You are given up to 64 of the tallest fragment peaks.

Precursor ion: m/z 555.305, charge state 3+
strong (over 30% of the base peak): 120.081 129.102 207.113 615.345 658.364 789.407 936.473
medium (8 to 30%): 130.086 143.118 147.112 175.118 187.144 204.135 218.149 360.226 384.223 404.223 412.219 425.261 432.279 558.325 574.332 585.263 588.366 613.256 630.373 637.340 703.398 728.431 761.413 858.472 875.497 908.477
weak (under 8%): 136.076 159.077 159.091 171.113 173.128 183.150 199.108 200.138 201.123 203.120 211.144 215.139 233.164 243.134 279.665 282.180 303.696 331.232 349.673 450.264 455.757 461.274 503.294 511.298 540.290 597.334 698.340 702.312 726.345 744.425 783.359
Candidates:
  RPIGSFMFLGPTGVGK - very high
Modifications: none
Molecular formula: C77H122N20O19S
Share of listed intensity explained: 62%
Bond coverage: 10 of 15
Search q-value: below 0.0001
Protein's organism: Streptococcus mutans
Neutral mass: 1662.893 Da
Fragment assignments:
- imm F, 120.081
- y1-H2O, 129.102
- y1-NH3, 130.086
- int IG-CO, 143.118
- y1, 147.112
- int TG, 159.077
- int IG, 171.113
- b3-H2O^2, 175.118
- int PI-CO, 183.150
- int PT, 199.108
- y2, 204.135
- int PI, 211.144
- y6^2, 279.665
- y4, 360.226
- int PTGVG, 412.219
- y5, 461.274
- b5, 511.298
- y6, 558.325
- y7-H2O, 597.334
- y7, 615.345
- a6, 630.373
- b6, 658.364
- y8, 728.431
- a7, 761.413
- b7, 789.407
- y9-NH3, 858.472
- y9, 875.497
- a8, 908.477
- b8, 936.473

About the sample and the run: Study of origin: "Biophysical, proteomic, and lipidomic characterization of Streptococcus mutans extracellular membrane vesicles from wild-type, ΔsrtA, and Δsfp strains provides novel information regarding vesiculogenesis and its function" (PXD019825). Source species: Streptococcus mutans serotype C. Experimental condition: material: cytoplasmic membrane; medium: Terleckyj defined medium; genotype: srtA deletion. The proteins were cleaved with trypsin. Data acquired on Q Exactive HF.